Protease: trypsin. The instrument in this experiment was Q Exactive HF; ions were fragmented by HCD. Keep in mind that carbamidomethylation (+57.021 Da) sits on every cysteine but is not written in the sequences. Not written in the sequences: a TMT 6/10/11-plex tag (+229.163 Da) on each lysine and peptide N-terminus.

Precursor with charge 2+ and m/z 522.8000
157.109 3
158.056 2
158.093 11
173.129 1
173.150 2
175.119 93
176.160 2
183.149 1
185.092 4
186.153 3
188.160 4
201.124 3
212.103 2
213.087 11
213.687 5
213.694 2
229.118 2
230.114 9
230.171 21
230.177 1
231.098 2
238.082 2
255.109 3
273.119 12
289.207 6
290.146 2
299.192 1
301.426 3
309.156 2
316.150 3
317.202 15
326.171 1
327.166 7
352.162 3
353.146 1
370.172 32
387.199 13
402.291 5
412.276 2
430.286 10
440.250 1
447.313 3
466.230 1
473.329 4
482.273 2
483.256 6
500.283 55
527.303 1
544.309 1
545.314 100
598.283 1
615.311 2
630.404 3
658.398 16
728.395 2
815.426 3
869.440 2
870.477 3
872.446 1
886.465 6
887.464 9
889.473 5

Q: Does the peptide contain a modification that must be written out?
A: No, there is none to report.

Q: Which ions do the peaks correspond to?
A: {"y1": 175.119, "y2": 290.146, "y3": 387.199, "y4": 500.283, "y5": 615.311, "y6": 728.395, "b1": 317.202, "b2": 430.286, "b3": 545.314, "b4": 658.398, "b6": 870.477, "y1-H2O": 157.109, "y1-NH3": 158.093, "y2-NH3": 273.119, "y3-NH3": 370.172, "y4-H2O": 482.273, "y4-NH3": 483.256, "y5-NH3": 598.283, "b2-H2O": 412.276, "b3-H2O": 527.303, "a1": 289.207, "a2": 402.291, "a4": 630.404, "int. PD-CO": 185.092, "int. LD-CO": 201.124, "int. PD": 213.087, "int. LD": 229.118, "int. DLP": 326.171, "intact tag": 230.171}

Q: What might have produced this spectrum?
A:
* SLDLPDR, high